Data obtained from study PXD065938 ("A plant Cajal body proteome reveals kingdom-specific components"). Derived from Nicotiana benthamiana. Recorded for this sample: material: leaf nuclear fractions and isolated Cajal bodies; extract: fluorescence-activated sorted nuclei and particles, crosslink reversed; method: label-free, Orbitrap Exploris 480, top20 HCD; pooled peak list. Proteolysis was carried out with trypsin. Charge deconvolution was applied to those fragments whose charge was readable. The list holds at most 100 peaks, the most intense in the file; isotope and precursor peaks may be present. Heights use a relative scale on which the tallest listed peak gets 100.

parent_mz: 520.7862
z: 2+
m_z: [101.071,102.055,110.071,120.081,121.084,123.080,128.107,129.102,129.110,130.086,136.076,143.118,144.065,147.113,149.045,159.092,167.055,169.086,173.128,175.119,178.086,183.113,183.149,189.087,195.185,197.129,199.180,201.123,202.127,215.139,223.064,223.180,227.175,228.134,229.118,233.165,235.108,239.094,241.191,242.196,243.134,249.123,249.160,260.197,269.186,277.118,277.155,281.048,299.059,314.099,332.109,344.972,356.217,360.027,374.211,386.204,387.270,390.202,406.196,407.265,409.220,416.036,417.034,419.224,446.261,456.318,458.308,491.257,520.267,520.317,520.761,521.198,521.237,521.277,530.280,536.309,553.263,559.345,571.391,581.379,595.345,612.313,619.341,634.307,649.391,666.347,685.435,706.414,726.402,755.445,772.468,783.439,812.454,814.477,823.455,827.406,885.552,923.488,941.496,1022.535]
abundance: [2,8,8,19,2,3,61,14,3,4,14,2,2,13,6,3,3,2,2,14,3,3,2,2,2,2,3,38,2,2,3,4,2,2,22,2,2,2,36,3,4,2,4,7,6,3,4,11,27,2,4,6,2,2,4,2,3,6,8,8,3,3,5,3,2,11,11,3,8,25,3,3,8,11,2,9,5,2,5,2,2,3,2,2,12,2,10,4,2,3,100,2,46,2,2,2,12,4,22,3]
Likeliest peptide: VEYLEFLK (99%)
Mods: none | Formula: C51H77N9O14 | Mass error: -1.1 ppm | Explained intensity: 33% | Cleavages seen: 7 of 7 | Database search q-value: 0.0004 | Stretches of unproven order: none
Explained peaks: 102.055 -> immonium E; 120.081 -> immonium F; 121.084 -> immonium F M+1; 129.102 -> y1-18; 130.086 -> y1-17; 136.076 -> immonium Y; 147.113 -> y1; 201.123 -> a2; 202.127 -> a2 M+1; 229.118 -> b2; 260.197 -> y2; 390.202 -> int(LEF); 406.196 -> int(EYL); 407.265 -> y3; 536.309 -> y4; 553.263 -> int(YLEF); 634.307 -> b5; 649.391 -> y5; 812.454 -> y6; 923.488 -> y7-18; 941.496 -> y7